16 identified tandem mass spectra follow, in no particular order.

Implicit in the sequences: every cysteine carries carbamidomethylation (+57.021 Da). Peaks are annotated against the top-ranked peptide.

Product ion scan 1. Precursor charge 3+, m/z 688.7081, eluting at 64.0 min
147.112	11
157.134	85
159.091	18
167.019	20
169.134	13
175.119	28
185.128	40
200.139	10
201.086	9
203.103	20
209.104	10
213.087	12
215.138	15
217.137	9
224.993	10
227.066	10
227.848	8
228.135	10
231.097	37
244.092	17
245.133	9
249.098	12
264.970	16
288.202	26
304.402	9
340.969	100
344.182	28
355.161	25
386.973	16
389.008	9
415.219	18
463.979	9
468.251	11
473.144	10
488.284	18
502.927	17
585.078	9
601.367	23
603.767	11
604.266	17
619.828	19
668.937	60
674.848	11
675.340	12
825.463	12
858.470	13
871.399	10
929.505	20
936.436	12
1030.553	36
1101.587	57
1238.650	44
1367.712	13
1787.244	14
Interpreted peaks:
175.119	y1 +R
288.202	y2 +L
488.284	y4 +AE
601.367	y5 +L
858.470	y7 +EQ
929.505	y8 +A
1030.553	y9 +T
1101.587	y10 +A
1238.650	y11 +H
619.828	y11(2+)
185.128	b2 +AI
415.219	b4 +TE
674.848	y12-H2O(2+)
675.340	y12-NH3(2+)
157.134	a2
200.139	int(VQ-CO)
201.086	int(AE)
203.103	int(TE-CO)
209.104	int(HA)
213.087	int(TE-H2O)
215.138	int(IT)
228.135	int(VQ)
231.097	int(TE)
344.182	int(ITE)
Assignment: AITELAVQHATAEQLAELR
Confidence: confident
Other possibilities: none found
Calculated mass: 2063.1011 Da
Explained intensity: 54%

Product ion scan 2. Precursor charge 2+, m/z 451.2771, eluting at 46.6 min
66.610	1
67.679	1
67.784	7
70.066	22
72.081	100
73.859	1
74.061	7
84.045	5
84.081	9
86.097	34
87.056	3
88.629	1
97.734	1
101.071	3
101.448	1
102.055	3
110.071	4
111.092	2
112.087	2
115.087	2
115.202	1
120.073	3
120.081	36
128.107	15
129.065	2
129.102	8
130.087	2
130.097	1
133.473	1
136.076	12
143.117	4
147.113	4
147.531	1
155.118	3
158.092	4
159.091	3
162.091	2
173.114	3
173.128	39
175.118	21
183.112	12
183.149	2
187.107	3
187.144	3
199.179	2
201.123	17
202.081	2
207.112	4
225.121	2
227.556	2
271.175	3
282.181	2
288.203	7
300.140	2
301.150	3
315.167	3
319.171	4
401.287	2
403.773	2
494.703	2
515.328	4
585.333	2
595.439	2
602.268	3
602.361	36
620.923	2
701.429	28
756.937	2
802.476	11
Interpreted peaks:
175.118	y1 +R
288.203	y2 +L
401.287	y3 +L
515.328	y4 +N
602.361	y5 +S
701.429	y6 +V
802.476	y7 +T
201.123	b2 +VT
158.092	y1-NH3
271.175	y2-NH3
585.333	y5-NH3
183.112	b2-H2O
282.181	b3-H2O
173.128	a2
187.107	int(VS)
202.081	int(SN)
301.150	int(VSN)
315.167	int(SNL)
72.081	imm. V
74.061	imm. T
86.097	imm. L/I
87.056	imm. N
112.087	imm. R-NH3
Assignment: VTVSNLLR
Confidence: confident
Other possibilities: none found
Calculated mass: 900.5393 Da
Explained intensity: 63%

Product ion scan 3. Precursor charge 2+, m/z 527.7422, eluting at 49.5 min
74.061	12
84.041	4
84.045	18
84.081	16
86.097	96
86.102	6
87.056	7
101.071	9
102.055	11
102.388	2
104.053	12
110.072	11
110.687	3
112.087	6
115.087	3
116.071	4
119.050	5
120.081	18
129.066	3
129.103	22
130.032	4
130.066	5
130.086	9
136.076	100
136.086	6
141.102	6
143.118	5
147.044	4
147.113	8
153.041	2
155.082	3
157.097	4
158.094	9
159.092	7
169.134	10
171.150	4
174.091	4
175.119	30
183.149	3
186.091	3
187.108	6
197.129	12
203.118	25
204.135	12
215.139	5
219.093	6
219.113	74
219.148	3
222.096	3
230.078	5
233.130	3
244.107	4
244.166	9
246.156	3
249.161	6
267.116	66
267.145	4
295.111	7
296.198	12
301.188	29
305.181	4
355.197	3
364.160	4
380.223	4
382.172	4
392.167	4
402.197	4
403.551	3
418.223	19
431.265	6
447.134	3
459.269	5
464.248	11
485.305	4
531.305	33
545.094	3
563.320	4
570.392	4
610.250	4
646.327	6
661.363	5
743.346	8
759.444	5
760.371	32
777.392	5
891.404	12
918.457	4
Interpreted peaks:
175.119	y1 +R
418.223	y3 +GW
531.305	y4 +I
646.327	y5 +D
760.371	y6 +N
891.404	y7 +M
295.111	b2 +YM
158.094	y1-NH3
743.346	y6-NH3
267.116	a2
230.078	int(ND)
244.107	int(GW)
86.097	imm. L/I
87.056	imm. N
104.053	imm. M
112.087	imm. R-NH3
136.076	imm. Y
159.092	imm. W
Assignment: YMNDIGWR
Confidence: confident
Other possibilities: none found
Calculated mass: 1053.4702 Da
Explained intensity: 46%

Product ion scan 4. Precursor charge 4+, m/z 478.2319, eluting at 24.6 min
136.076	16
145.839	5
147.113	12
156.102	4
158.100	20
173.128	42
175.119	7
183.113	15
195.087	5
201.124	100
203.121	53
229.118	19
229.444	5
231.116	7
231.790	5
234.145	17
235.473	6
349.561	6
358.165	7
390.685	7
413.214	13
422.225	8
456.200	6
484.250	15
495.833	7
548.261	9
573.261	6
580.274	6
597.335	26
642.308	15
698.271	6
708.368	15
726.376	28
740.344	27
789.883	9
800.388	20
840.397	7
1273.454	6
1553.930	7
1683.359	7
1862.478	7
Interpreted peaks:
147.113	y1 +K
234.145	y2 +S
422.225	y4 +ST
642.308	y6 +GY
740.344	y13(2+)
789.883	y14(2+) +V
840.397	y15(2+) +T
231.116	b2 +MV
203.121	a2
136.076	imm. Y
Assignment: MVTVAQREDTHGYSTSK
Confidence: fairly confident
Other possibilities: none found
Calculated mass: 1908.9000 Da
Explained intensity: 28%

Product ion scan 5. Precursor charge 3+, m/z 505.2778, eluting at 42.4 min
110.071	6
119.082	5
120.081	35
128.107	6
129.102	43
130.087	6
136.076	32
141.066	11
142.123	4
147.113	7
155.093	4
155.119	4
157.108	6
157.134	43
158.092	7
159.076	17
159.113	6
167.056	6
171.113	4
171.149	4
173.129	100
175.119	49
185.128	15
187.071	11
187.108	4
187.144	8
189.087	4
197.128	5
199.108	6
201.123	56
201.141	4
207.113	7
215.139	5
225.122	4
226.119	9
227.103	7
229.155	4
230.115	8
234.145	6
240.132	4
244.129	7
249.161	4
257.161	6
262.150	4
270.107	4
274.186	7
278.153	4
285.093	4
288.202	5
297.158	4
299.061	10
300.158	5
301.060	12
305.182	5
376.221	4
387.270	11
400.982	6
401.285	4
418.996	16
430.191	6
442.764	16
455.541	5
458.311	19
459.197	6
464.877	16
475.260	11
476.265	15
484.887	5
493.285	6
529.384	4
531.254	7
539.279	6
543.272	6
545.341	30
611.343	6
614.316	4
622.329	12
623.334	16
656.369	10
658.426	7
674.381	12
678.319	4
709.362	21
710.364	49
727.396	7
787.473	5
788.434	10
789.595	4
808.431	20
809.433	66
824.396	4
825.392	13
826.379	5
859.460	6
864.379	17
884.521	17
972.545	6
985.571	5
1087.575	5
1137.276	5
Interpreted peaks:
175.119	y1 +R
288.202	y2 +L
401.285	y3 +L
529.384	y4 +K
658.426	y5 +E
787.473	y6 +E
884.521	y7 +P
442.764	y7(2+)
985.571	y8 +T
493.285	y8(2+)
187.071	b2 +GE
157.108	y1-H2O
158.092	y1-NH3
270.107	b3-H2O
159.076	a2
Assignment: GETQLTPEEKLLR
Confidence: fairly confident
Other possibilities: none found
Calculated mass: 1512.8148 Da
Explained intensity: 14%

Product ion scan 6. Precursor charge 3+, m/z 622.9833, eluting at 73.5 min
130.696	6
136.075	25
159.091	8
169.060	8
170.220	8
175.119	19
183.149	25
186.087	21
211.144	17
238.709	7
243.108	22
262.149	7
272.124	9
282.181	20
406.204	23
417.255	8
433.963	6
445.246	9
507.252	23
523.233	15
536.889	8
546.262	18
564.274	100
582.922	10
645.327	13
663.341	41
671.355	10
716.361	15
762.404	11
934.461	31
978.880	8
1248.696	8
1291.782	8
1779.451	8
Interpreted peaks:
175.119	y1 +R
262.149	y2 +S
406.204	y4 +GS
507.252	y5 +T
564.274	y6 +G
663.341	y7 +V
762.404	y8 +V
934.461	y10 +GD
186.087	b2 +GQ
243.108	b3 +G
671.355	b7
546.262	y6-H2O
645.327	y7-H2O
169.060	b2-NH3
183.149	int(PI-CO)
211.144	int(PI)
272.124	int(VGD)
282.181	int(PIA)
445.246	int(PIAY)
136.075	imm. Y
Assignment: GQGFPIAYVGDVVGTGSSR
Confidence: confident
Other possibilities: none found
Calculated mass: 1865.9272 Da
Explained intensity: 79%

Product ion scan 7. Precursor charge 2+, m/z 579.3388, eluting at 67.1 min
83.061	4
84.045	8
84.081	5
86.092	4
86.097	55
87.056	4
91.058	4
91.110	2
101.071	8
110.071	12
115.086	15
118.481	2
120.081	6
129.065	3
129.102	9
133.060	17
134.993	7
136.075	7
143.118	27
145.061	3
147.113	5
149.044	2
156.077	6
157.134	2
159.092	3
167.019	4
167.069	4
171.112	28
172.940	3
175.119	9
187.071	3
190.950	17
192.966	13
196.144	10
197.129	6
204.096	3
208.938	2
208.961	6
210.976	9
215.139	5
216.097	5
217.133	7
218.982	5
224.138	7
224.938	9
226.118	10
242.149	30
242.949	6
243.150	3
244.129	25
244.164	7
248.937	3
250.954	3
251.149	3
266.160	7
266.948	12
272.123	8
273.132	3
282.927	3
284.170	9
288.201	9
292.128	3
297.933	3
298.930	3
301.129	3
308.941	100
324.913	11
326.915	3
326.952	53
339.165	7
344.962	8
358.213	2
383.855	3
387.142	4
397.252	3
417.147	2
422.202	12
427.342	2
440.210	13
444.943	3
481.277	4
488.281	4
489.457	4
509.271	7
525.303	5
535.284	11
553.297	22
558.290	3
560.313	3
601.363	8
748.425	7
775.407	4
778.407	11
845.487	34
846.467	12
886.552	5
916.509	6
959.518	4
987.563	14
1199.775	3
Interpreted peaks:
175.119	y1 +R
288.201	y2 +L
488.281	y4 +AE
601.363	y5 +L
748.425	y6 +F
845.487	y7 +P
916.509	y8 +A
987.563	y9 +A
171.112	b2 +AV
242.149	b3 +A
224.138	b3-H2O
143.118	a2
358.213	int(PFL)
558.290	int(PFLAE)
84.045	imm. E-H2O
86.097	imm. L/I
120.081	imm. F
Assignment: AVAAPFLAELR
Confidence: confident
Other possibilities: none found
Calculated mass: 1156.6604 Da
Explained intensity: 28%

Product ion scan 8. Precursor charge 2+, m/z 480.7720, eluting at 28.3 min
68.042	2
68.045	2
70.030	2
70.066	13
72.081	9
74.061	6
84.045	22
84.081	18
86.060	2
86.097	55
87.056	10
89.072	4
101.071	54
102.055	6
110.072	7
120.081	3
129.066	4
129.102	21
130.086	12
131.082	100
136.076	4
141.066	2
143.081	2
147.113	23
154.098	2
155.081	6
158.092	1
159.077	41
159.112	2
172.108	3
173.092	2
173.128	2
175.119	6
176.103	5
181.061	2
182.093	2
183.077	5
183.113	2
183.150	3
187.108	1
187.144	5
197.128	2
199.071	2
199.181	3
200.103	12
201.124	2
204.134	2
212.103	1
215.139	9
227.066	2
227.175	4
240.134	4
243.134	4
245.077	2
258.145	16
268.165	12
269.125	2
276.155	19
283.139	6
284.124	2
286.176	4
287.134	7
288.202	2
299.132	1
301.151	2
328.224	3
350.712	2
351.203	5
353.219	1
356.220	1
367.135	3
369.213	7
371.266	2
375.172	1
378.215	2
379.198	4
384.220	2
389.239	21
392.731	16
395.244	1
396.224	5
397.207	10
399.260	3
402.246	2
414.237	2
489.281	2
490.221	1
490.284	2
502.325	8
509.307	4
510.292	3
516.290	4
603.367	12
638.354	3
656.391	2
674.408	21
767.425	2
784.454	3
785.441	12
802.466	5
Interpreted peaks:
147.113	y1 +K
276.155	y2 +E
389.239	y3 +L
502.325	y4 +L
603.367	y5 +T
674.408	y6 +A
802.466	y7 +Q
159.077	b2 +SA
287.134	b3 +Q
129.102	y1-H2O
130.086	y1-NH3
258.145	y2-H2O
656.391	y6-H2O
784.454	y7-H2O
785.441	y7-NH3
392.731	y7-H2O(2+)
141.066	b2-H2O
269.125	b3-H2O
131.082	a2
155.081	int(AT-H2O)
172.108	int(AQ-CO)
173.092	int(AT)
187.144	int(TL-CO)
197.128	int(TL-H2O)
199.181	int(LL-CO)
200.103	int(AQ)
215.139	int(TL)
227.175	int(LL)
243.134	int(LE)
268.165	int(ATL-H2O)
283.139	int(QAT-H2O)
286.176	int(ATL)
301.151	int(QAT)
328.224	int(TLL)
356.220	int(LLE)
399.260	int(ATLL)
414.237	int(QATL)
74.061	imm. T
84.045	imm. E-H2O
84.081	imm. K-NH3
86.097	imm. L/I
101.071	imm. Q
102.055	imm. E
Assignment: SAQATLLEK
Confidence: confident
Other possibilities: none found
Calculated mass: 959.5288 Da
Explained intensity: 76%

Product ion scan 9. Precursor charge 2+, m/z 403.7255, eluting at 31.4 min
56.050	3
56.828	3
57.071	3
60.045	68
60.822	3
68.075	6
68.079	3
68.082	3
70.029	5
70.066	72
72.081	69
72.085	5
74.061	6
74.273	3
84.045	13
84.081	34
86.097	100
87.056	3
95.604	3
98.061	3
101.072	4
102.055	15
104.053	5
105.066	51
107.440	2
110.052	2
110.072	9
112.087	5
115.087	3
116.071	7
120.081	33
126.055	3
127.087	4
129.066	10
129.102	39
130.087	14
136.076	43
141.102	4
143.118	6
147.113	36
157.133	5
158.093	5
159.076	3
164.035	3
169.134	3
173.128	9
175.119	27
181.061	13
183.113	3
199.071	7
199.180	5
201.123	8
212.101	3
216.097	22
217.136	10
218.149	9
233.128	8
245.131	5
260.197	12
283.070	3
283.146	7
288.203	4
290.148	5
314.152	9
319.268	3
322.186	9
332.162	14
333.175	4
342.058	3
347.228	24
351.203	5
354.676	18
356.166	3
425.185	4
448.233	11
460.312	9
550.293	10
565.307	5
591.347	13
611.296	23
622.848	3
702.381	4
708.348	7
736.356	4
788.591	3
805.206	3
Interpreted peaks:
147.113	y1 +K
260.197	y2 +I
347.228	y3 +S
460.312	y4 +I
591.347	y5 +M
216.097	b2 +SQ
129.102	y1-H2O
130.087	y1-NH3
702.381	y6-NH3
351.203	y6-H2O(2+)
199.071	b2-NH3
60.045	a1
314.152	int(MIS-H2O)
332.162	int(MIS)
84.045	imm. Q-NH3
84.081	imm. K-NH3
86.097	imm. L/I
101.072	imm. Q
104.053	imm. M
Assignment: SQMISIK
Confidence: fairly confident
Other possibilities: none found
Calculated mass: 805.4368 Da
Explained intensity: 40%

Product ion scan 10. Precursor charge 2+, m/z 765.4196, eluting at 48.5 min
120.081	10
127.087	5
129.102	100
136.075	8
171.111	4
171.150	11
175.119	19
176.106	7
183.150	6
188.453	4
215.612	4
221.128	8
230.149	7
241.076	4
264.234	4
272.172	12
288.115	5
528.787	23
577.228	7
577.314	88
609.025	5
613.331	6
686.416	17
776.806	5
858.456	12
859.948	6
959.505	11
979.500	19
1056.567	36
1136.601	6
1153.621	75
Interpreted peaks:
175.119	y1 +R
686.416	y6
858.456	y8 +GD
959.505	y9 +T
1153.621	y11 +PP
577.314	y11(2+)
1056.567	b10
528.787	b10(2+)
1136.601	y11-NH3
221.128	a2
230.149	int(TK)
120.081	imm. F
Assignment: FTKPPTGDVLAIDR
Confidence: fairly confident
Other possibilities: none found
Calculated mass: 1528.8249 Da
Explained intensity: 58%

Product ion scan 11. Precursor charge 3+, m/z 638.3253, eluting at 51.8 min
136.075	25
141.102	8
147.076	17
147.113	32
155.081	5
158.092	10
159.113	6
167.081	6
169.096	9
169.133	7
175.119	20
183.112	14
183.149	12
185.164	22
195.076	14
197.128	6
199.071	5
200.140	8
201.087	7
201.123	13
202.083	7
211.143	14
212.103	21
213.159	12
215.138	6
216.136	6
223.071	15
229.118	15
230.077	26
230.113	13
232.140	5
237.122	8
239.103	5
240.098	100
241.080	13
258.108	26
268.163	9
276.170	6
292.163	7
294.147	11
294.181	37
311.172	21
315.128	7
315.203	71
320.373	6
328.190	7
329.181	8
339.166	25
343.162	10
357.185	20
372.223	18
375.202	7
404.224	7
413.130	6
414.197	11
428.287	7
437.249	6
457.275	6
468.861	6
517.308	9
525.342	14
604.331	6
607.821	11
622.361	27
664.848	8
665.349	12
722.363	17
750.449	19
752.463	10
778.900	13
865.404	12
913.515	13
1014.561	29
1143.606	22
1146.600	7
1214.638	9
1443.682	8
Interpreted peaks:
147.113	y1 +K
294.181	y2 +F
197.128	y3(2+) +V
622.361	y5 +TQ
750.449	y6 +K
913.515	y7 +Y
1014.561	y8 +T
1143.606	y9 +E
1214.638	y10 +A
607.821	y10(2+)
664.848	y11(2+) +N
722.363	y12(2+) +D
778.900	y13(2+) +L
258.108	b2 +EQ
276.170	y2-H2O
240.098	b2-H2O
241.080	b2-NH3
339.166	b3-H2O
230.113	a2
329.181	a3
185.164	int(VL-CO)
201.087	int(AE)
201.123	int(LD-CO)
202.083	int(DN-CO)
213.159	int(VL)
229.118	int(LD)
230.077	int(DN)
292.163	int(YK)
315.128	int(NAE)
343.162	int(LDN)
375.202	int(QVF)
414.197	int(LDNA)
457.275	int(KTQV)
136.075	imm. Y
Assignment: EQVLDNAETYKTQVFK
Confidence: confident
Other possibilities: none found
Calculated mass: 1911.9578 Da
Explained intensity: 55%

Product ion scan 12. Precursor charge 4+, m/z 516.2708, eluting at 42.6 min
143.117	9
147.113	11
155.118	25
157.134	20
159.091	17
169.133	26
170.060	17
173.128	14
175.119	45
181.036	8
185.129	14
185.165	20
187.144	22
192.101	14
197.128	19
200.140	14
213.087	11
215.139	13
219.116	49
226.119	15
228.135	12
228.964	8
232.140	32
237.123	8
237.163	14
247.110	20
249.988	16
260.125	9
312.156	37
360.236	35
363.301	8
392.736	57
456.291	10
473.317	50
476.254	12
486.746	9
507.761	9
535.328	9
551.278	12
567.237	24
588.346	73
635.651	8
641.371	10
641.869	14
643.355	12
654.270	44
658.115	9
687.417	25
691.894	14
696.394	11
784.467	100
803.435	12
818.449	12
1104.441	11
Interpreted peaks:
175.119	y1 +R
232.140	y2 +G
360.236	y3 +K
473.317	y4 +L
237.163	y4(2+)
588.346	y5 +D
687.417	y6 +V
784.467	y7 +P
392.736	y7(2+)
247.110	b2 +M[Oxidation]V
456.291	y4-NH3
312.156	b3-CH4SO
219.116	a2
169.133	int(PV-CO)
187.144	int(TL-CO)
197.128	int(PV)
200.140	int(LN-CO)
215.139	int(TL)
228.135	int(LN)
Assignment: M[Oxidation]VEM[Oxidation]LNKGETLPVDLKGR
Confidence: fairly confident
Other possibilities: none found
Calculated mass: 2061.0598 Da
Explained intensity: 58%

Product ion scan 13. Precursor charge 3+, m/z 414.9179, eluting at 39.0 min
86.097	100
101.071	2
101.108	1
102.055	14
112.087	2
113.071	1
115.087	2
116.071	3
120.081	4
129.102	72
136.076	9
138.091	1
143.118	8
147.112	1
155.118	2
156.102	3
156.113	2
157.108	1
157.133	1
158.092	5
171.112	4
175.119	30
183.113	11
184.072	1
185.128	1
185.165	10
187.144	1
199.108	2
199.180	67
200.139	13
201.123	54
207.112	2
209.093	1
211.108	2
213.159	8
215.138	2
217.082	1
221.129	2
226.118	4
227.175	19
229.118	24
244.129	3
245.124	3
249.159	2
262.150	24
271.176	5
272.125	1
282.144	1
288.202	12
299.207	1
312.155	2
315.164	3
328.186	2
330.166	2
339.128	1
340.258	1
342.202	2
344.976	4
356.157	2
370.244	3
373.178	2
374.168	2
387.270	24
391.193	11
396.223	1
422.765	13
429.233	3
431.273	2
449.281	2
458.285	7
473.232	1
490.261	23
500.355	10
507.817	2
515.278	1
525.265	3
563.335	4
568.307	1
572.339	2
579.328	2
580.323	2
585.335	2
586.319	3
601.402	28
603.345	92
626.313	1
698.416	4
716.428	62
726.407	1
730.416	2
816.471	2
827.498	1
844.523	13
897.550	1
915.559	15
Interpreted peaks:
175.119	y1 +R
288.202	y2 +L
387.270	y3 +V
500.355	y4 +I
601.402	y5 +T
716.428	y6 +D
844.523	y7 +K
422.765	y7(2+)
915.559	y8 +A
458.285	y8(2+)
507.817	y9(2+) +V
572.339	y10(2+) +E
229.118	b2 +VE
328.186	b3 +V
157.108	y1-H2O
158.092	y1-NH3
271.176	y2-NH3
370.244	y3-NH3
698.416	y6-H2O
827.498	y7-NH3
897.550	y8-H2O
449.281	y8-H2O(2+)
563.335	y10-H2O(2+)
211.108	b2-H2O
201.123	a2
143.118	int(VA-CO)
171.112	int(VA)
185.165	int(IV-CO)
187.144	int(TI-CO)
200.139	int(AK)
213.159	int(IV)
215.138	int(TI)
217.082	int(DT)
244.129	int(KD)
299.207	int(VAK)
312.155	int(DTI-H2O)
315.164	int(AKD)
330.166	int(DTI)
429.233	int(DTIV)
86.097	imm. L/I
101.108	imm. K
102.055	imm. E
112.087	imm. R-NH3
Assignment: VEVAKDTIVLR
Confidence: confident
Other possibilities: none found
Calculated mass: 1241.7343 Da
Explained intensity: 55%

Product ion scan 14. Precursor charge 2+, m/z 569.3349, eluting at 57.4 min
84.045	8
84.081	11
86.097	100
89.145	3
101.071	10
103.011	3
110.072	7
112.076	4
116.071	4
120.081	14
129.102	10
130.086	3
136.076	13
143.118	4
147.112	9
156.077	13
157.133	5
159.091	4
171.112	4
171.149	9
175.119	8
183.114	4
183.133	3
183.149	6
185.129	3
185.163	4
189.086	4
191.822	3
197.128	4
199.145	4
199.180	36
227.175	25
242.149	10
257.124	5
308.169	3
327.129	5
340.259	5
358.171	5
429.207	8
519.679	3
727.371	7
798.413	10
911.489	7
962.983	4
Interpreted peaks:
156.077	y1 +H
257.124	y2 +T
358.171	y3 +T
429.207	y4 +A
727.371	y7 +GLQ
798.413	y8 +A
911.489	y9 +L
227.175	b2 +LL
340.259	b3 +L
199.180	a2
143.118	int(GL-CO)
157.133	int(LA-CO)
171.112	int(GL)
185.129	int(LA)
242.149	int(LQ)
84.045	imm. Q-NH3
86.097	imm. L/I
101.071	imm. Q
110.072	imm. H
Assignment: LLLAGLQATTH
Confidence: confident
Other possibilities: none found
Calculated mass: 1136.6554 Da
Explained intensity: 66%

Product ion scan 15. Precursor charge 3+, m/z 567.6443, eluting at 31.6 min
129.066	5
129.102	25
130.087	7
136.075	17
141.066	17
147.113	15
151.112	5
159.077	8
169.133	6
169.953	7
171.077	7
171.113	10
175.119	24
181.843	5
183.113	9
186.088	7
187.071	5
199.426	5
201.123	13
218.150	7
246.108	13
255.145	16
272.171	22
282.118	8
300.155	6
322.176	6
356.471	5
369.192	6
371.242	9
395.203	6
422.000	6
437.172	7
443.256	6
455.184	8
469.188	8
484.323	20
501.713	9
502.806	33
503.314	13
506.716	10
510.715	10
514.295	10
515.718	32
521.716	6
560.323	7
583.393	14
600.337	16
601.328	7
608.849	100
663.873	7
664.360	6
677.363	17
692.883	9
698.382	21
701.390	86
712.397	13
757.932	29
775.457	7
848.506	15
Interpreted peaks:
175.119	y1 +R
272.171	y2 +P
371.242	y3 +V
484.323	y4 +I
583.393	y5 +V
848.506	y7 +HQ
502.806	y8(2+) +R
560.323	y9(2+) +D
608.849	y10(2+) +P
701.390	y12(2+) +GQ
757.932	y13(2+) +I
187.071	b2 +AD
300.155	b3 +I
255.145	y2-NH3
600.337	y10-NH3(2+)
663.873	y11-H2O(2+)
664.360	y11-NH3(2+)
159.077	a2
171.113	int(IG)
186.088	int(GQ)
Assignment: ADIGQPDRHQVIVPR
Confidence: confident
Other possibilities: none found
Calculated mass: 1699.9118 Da
Explained intensity: 53%

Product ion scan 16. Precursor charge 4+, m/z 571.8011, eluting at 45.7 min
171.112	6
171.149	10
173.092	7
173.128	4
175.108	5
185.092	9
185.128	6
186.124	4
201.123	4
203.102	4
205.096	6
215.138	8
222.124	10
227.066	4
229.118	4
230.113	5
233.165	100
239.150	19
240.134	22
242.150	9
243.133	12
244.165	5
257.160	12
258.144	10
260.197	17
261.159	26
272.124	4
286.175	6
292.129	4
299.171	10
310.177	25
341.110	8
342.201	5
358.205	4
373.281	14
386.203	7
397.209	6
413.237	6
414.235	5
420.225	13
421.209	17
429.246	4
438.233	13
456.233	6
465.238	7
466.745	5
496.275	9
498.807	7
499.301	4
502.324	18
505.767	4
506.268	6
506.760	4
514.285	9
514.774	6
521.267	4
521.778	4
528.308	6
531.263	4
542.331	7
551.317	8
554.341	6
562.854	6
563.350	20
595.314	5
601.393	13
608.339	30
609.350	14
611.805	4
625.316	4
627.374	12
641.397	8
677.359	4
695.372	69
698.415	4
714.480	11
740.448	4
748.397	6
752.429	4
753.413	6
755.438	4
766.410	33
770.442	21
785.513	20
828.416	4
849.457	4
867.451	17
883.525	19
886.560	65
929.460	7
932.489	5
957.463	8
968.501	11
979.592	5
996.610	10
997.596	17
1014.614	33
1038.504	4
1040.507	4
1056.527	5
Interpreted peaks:
310.177	y2 +YK
438.233	y3 +Q
551.317	y4 +L
608.339	y5 +G
695.372	y6 +S
766.410	y7 +A
867.451	y8 +T
968.501	y9 +T
506.760	y19(4+)
261.159	b2 +FL
531.263	b9(2+)
420.225	y3-H2O
421.209	y3-NH3
677.359	y6-H2O
748.397	y7-H2O
929.460	b8-NH3
465.238	b8-NH3(2+)
233.165	a2
240.134	int(SGL-H2O)
258.144	int(SGL)
272.124	int(DGV)
299.171	int(GLQ)
386.203	int(SGLQ)
429.246	int(KKDG)
Assignment: FLEDNAKKDGVVTTASGLQYK
Confidence: confident
Other possibilities: none found
Calculated mass: 2283.1747 Da
Explained intensity: 40%

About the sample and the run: The protease here was trypsin. Spectra from Q Exactive, fragmentation method HCD.